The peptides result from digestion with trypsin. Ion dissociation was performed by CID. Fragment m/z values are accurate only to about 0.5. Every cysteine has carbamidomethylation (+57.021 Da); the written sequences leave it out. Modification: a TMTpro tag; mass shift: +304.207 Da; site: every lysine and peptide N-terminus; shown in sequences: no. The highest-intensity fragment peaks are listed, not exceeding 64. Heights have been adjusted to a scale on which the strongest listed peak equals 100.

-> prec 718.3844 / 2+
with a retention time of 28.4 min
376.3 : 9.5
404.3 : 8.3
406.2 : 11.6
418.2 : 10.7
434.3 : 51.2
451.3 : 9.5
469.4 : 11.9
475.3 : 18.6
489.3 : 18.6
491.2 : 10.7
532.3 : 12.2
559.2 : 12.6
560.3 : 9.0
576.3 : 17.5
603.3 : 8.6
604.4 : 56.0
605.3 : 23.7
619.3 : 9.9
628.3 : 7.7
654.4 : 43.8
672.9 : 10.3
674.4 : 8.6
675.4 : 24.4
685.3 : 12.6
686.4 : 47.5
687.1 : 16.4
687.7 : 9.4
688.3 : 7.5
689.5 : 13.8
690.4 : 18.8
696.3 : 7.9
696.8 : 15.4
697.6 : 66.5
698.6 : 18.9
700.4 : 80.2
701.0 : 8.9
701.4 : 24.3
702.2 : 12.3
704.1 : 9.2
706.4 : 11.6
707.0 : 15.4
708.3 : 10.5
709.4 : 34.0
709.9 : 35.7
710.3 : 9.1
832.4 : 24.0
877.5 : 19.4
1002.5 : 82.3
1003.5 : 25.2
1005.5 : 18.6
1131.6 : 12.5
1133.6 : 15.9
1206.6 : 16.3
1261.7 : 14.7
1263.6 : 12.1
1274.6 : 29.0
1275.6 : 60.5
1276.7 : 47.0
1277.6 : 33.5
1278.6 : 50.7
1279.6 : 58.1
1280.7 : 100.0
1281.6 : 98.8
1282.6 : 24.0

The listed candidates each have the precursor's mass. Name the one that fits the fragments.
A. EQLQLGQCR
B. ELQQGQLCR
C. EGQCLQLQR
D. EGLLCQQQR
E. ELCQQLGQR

D. Count the b and y ions that match: 4 for A, 5 for B, 6 for C, 10 for D and 5 for E.

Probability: 99%
Fragment ions: 406.2 [a1], 434.3 [b1], 491.2 [b2], 559.2 [y4], 576.3 [a3], 604.4 [b3], 605.3 [b3 13C], 689.5 [a4], 709.9 [p-H2O++], 832.4 [y6], 877.5 [b5], 1002.5 [y8], 1003.5 [y8 13C], 1005.5 [b6], 1133.6 [b7], 1261.7 [b8]